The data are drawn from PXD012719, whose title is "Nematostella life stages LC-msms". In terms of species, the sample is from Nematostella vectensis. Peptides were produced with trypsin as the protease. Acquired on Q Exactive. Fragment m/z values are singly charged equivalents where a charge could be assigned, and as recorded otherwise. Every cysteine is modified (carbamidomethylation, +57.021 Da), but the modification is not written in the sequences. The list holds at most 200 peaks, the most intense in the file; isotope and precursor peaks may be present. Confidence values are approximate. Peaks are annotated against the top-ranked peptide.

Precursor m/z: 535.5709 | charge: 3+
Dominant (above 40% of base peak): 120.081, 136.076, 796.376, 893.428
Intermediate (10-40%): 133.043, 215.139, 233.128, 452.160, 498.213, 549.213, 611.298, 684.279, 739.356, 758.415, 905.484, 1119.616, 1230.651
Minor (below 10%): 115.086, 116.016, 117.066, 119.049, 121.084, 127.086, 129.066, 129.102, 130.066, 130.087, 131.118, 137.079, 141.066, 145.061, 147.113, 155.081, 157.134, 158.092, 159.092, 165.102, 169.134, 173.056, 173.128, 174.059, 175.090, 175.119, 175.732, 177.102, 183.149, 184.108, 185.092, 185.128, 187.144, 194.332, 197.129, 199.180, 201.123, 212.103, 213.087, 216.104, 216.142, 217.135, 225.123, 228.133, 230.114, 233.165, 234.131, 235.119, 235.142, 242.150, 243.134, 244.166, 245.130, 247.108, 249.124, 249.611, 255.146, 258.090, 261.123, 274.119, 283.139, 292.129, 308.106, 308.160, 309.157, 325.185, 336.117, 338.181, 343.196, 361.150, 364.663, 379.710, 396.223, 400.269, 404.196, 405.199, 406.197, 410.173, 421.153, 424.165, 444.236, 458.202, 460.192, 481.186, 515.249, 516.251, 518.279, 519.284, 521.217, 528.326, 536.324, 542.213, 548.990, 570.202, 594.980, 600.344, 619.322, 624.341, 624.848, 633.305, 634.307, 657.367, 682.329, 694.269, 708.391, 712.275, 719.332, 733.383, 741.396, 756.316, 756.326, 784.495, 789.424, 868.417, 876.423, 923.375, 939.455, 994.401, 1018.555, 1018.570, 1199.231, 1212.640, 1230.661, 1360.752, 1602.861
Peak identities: 117.066 is a2; 120.081 is immonium F; 121.084 is immonium F M+1; 127.086 is int(PG-28); 129.066 is int(GA); 133.043 is immonium C(cam); 136.076 is immonium Y; 137.079 is immonium Y M+1; 145.061 is b2; 155.081 is int(PG); 157.134 is int(AI-28); 158.092 is y1-17; 175.119 is y1; 185.128 is int(AI); 212.103 is int(PGG); 233.128 is int(PY-28); 234.131 is int(PY-28) M+1; 242.150 is int(GAI); 249.611 is y3(2+); 258.090 is int(CP); 261.123 is int(PY); 274.119 is b3-18; 283.139 is int(PGGA); 292.129 is b3; 308.106 is int(FC); 338.181 is y2; 396.223 is int(PGGAI); 421.153 is int(CPY); 424.165 is a4; 452.160 is b4; 481.186 is y3-17; 498.213 is y3; 521.217 is a5; 549.213 is b5; 611.298 is y4; 682.329 is y5; 684.279 is a6; 694.269 is b6-18; 712.275 is b6; 739.356 is y6; 796.376 is y7; 893.428 is y8; 923.375 is b9; 994.401 is b10
Suggested sequence: SGFCPYPGGAICYR, secure
Molecular formula: C71H101N19O20S2
Mass error: -0.2 ppm
Matched intensity: 63%
Backbone bonds with an ion: 12 of 13
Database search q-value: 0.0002
Order not shown by the fragments: S1-G2